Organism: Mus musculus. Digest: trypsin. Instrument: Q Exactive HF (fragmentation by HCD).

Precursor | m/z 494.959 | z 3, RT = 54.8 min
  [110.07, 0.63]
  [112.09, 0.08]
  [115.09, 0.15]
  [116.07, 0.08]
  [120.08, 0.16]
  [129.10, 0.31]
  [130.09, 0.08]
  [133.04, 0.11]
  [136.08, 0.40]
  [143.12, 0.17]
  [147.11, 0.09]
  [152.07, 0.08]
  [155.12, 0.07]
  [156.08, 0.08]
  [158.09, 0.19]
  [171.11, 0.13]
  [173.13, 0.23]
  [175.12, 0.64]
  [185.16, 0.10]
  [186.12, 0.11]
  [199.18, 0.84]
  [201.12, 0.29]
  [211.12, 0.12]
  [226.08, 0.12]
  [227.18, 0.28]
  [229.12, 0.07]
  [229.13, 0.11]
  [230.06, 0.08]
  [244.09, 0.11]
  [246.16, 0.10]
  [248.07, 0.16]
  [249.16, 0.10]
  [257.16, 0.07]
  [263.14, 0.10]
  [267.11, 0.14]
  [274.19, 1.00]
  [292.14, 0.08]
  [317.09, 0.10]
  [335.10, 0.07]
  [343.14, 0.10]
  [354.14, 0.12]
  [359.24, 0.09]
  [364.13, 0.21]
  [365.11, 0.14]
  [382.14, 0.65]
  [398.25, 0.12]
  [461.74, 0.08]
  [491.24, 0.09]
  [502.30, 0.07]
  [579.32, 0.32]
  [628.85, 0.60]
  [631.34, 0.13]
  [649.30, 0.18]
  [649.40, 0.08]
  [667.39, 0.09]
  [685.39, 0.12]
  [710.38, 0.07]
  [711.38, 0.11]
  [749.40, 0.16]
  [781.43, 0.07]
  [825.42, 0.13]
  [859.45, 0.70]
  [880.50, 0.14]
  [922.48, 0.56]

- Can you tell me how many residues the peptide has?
  14 residues.

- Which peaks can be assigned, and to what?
  Imm-R-NH3 (112.09), y1-NH3+ (158.09), y1+ (175.12), a2+ (199.18), b2+ (227.18), y2-NH3+ (229.13), y2+ (246.16), int. VAAR (398.25), y4+ (491.24), y11++ (579.32), y12++ (628.85), y13++ (685.39), y8+ (859.45)

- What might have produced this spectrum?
  LLVAARPTAVNMAR [99%]